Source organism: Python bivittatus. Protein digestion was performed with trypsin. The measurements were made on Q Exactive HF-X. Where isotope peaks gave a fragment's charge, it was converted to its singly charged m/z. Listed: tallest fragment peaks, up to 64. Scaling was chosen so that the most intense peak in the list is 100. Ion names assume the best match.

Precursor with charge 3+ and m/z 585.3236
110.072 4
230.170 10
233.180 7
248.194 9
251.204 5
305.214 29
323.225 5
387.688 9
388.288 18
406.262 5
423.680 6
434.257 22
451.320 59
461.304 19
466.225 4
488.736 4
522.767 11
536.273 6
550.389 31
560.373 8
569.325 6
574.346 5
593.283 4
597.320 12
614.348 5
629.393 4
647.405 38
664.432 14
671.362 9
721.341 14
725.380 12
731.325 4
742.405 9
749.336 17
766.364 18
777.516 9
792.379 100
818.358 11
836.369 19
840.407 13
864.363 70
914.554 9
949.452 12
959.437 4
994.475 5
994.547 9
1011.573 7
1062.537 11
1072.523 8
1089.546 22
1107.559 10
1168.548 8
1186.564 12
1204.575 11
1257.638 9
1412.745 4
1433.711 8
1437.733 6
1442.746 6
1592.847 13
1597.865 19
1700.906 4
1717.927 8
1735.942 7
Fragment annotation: b4 864.363, y1 451.320, y3-NH3 647.405, y2 550.389, tag ion 305.214, b1 434.257, a4 836.369, y3 664.432, b7-H2O 1186.564, b2 597.320, b3 725.380, b7 1204.575, y4 777.516, b6-H2O 1072.523, y6-H2O 1011.573, a2 569.325, a1 406.262, b5-H2O 959.437
Peptide: [TMTpro]-EYQDLLNVK[TMTpro] plus an aluminium ion in place of three protons (+23.958 Da), site not determined
Posterior probability: 90%
Alternatives: n/a
Observed mass: 1752.949 Da